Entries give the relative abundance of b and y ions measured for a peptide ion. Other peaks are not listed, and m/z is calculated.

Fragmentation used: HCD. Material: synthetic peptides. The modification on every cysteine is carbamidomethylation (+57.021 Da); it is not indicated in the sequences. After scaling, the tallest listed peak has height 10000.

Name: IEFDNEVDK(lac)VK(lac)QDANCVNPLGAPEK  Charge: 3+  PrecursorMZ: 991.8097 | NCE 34
{147.113, 1853} y1
{243.134, 2406} b2
{276.155, 1150} y2
{373.208, 10000} y3
{390.202, 559} b3
{444.245, 1907} y4
{501.267, 2817} y5
{614.351, 847} y6
{619.272, 583} b5
{711.404, 6265} y7
{748.315, 1880} b6
{825.446, 3794} y8
{924.515, 2346} y9
{962.410, 1525} b8
{1064.023, 783} y18^2+
{1162.526, 1102} b9
{1261.595, 1080} b10
{1414.158, 1182} b24^2+

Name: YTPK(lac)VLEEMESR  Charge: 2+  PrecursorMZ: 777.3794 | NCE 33
{175.119, 2189} y1
{262.151, 1534} y2
{265.118, 1477} b2
{391.194, 291} y3
{522.234, 724} y4
{596.798, 576} y9^2+
{645.324, 10000} y10^2+
{651.277, 1715} y5
{695.848, 297} y11^2+
{780.319, 2629} y6
{893.403, 7417} y7
{992.472, 8589} y8
{1192.588, 2856} y9
{1289.641, 6841} y10

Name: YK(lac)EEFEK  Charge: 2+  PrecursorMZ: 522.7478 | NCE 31
{147.113, 4700} y1
{276.155, 1609} y2
{364.187, 3789} b2
{423.224, 7822} y3
{441.216, 1744} y6^2+
{493.229, 1030} b3
{552.266, 3018} y4
{622.272, 762} b4
{681.309, 10000} y5
{769.340, 204} b5
{881.425, 7905} y6

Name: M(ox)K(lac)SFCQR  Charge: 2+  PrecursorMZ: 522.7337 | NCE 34
{175.119, 10000} y1
{303.178, 9521} y2
{348.159, 8491} b2
{435.191, 2524} b3
{435.678, 560} b6^2+

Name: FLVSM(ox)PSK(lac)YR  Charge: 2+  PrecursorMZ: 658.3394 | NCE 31
{175.119, 2157} y1
{261.160, 7578} b2
{338.182, 447} y2
{360.228, 854} b3
{361.695, 539} y5^2+
{435.213, 503} y6^2+
{447.260, 683} b4
{478.729, 253} y7^2+
{538.298, 205} y3
{584.805, 148} y9^2+
{594.296, 609} b5
{625.330, 404} y4
{691.348, 16} b6
{722.383, 10000} y5
{778.380, 149} b7
{869.419, 1449} y6
{956.451, 4138} y7
{978.496, 14} b8
{1055.519, 1652} y8
{1141.560, 12} b9
{1168.603, 121} y9

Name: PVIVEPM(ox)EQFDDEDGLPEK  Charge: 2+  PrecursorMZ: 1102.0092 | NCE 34
{147.113, 736} y1
{197.128, 10000} b2
{276.155, 466} y2
{310.213, 6924} b3
{373.208, 5830} y3
{409.281, 1907} b4
{486.292, 252} y4
{538.324, 848} b5
{543.314, 1168} y5
{658.341, 338} y6
{787.383, 678} y7
{833.351, 469} y14^2+
{902.410, 706} y8
{1017.437, 591} y9
{1164.505, 797} y10
{1292.564, 363} y11
{1301.608, 255} b11
{1421.607, 612} y12
{1665.695, 1222} y14
{1794.737, 242} y15

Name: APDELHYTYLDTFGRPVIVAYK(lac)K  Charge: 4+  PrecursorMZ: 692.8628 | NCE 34
{147.113, 6963} y1
{169.097, 2281} b2
{284.124, 1014} b3
{332.158, 581} b6^2+
{347.229, 8823} y2
{413.167, 691} b4
{464.214, 1064} b8^2+
{510.292, 4221} y3
{526.251, 735} b5
{581.329, 4832} y4
{601.866, 2542} y10^2+
{663.310, 2815} b6
{675.401, 2993} y11^2+
{680.398, 2700} y5
{725.924, 6084} y12^2+
{748.400, 1168} y18^3+
{783.438, 10000} y13^2+
{793.482, 663} y6
{826.373, 980} b7
{829.109, 494} y20^3+
{839.980, 4609} y14^2+
{867.451, 1576} y21^3+
{899.802, 1237} y22^3+
{921.512, 3123} y15^2+
{927.421, 2115} b8
{972.035, 4407} y16^2+
{988.481, 505} b17^2+
{989.603, 1648} y8
{1045.023, 986} b18^2+
{1053.567, 2551} y17^2+
{1090.484, 1092} b9
{1094.557, 930} b19^2+
{1122.097, 446} y18^2+
{1202.726, 430} y10

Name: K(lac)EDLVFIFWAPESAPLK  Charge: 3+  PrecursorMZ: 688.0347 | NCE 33
{147.113, 1250} y1
{260.197, 601} y2
{357.250, 4287} y3
{371.211, 1233} y7^2+
{428.287, 543} y4
{515.319, 1077} y5
{644.361, 715} y6
{741.414, 5430} y7
{812.451, 10000} y8
{998.531, 177} y9

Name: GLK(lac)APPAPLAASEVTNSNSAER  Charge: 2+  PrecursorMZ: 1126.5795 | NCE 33
{175.119, 1312} y1
{371.229, 2482} b3
{442.266, 679} b4
{663.306, 277} y6
{707.409, 424} b7
{773.379, 513} y15^2+
{857.424, 327} y17^2+
{878.396, 562} y8
{905.950, 10000} y18^2+
{977.465, 326} y9
{1106.507, 430} y10
{1193.539, 884} y11
{1264.576, 630} y12
{1335.614, 530} y13
{1545.750, 2559} y15
{1713.840, 1067} y17
{1810.893, 2029} y18